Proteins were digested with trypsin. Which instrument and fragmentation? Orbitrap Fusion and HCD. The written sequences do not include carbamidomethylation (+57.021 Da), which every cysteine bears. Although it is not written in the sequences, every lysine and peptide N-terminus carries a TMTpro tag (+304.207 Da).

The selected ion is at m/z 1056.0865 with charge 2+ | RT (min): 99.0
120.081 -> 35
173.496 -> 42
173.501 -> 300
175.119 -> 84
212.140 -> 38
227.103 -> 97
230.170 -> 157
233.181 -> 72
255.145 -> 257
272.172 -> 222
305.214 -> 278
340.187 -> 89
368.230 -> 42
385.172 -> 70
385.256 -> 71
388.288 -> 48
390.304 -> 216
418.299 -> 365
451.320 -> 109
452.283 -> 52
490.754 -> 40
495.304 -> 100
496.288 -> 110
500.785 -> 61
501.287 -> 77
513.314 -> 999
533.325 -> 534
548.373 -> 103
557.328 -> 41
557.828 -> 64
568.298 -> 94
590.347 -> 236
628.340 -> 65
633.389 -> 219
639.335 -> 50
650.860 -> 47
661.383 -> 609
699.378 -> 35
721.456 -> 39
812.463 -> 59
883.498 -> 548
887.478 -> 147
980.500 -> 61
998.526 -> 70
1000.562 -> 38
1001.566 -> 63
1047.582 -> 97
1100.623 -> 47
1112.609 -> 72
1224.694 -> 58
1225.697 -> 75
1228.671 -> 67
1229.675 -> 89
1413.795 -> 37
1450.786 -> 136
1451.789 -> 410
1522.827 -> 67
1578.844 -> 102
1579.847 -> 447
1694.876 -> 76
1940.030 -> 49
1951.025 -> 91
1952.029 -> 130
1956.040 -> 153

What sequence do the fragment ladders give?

For precursor m/z 1056.0865 and charge 2+: neutral mass 2110.158 Da.

We read the y series from the C-terminus, starting from water plus a proton (19.018):
y1 175.119: +156.101 = R
y2 272.172: +97.053 = P
y3 385.256: +113.084 = L/I
y4 513.314: +128.058 = Q
y5 628.340: +115.026 = D
y6 699.378: +71.038 = A
y7 812.463: +113.085 = L/I
y8 883.498: +71.035 = A
y9 998.526: +115.028 = D
y11 1224.694: +226.168 = tentatively L/I + L/I
y13 1450.786: +226.092 = possibly E + P (order not shown)
y? 1578.844: +128.058 = possibly Q, or A + G (order not shown)
Mass difference, last y ion to MH+: 532.32 = possibly D + L/I, or E + V, after taking off the terminal +304.21 (order not shown)

b-ion ladder, read starting at the N-terminus, from a single proton (1.007):
b1 418.299: +417.292 = L/I with the terminal +304.21
b2 533.325: +115.026 = D
b3 590.347: +57.022 = G
b4 661.383: +71.036 = A
b6 887.478: +226.095 = possibly E + P (order not shown)
b7 1000.562: +113.084 = L/I
b9 1228.671: +228.109 = possibly D + L/I, or E + V, or M + P (order not shown)

From b 1000.562, y 998.526 and the neutral mass: 113.08 = L/I

The steps fix LDGA[226.095]LLDALADQLPR, where a mass stands for residues that they leave open. I and L are not distinguished.

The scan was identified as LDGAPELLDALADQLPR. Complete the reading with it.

Gap 226.095 -> PE (226.095)
Calculated mass 2110.159 Da; observed 2110.158 Da.

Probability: 0.99
Fragment matches: y1 = 175.119, y2 = 272.172, y3 = 385.256, y4 = 513.314, y5 = 628.340, y6 = 699.378, y7 = 812.463, y8 = 883.498, y9 = 998.526, y11 = 1224.694, y13 = 1450.786, y15 = 1578.844, b1 = 418.299, b2 = 533.325, b3 = 590.347, b4 = 661.383, b6 = 887.478, b7 = 1000.562, b9 = 1228.671, y2-NH3 = 255.145, y3-NH3 = 368.230, y4-H2O = 495.304, y4-NH3 = 496.288, a1 = 390.304, a4 = 633.389, p-NH3++ = 1047.582, internal PE = 227.103, internal PEL = 340.187, internal PELLD = 568.298, internal PELLDA = 639.335, cleaved tag = 305.214, y11 isotope = 1225.697, b9 isotope = 1229.675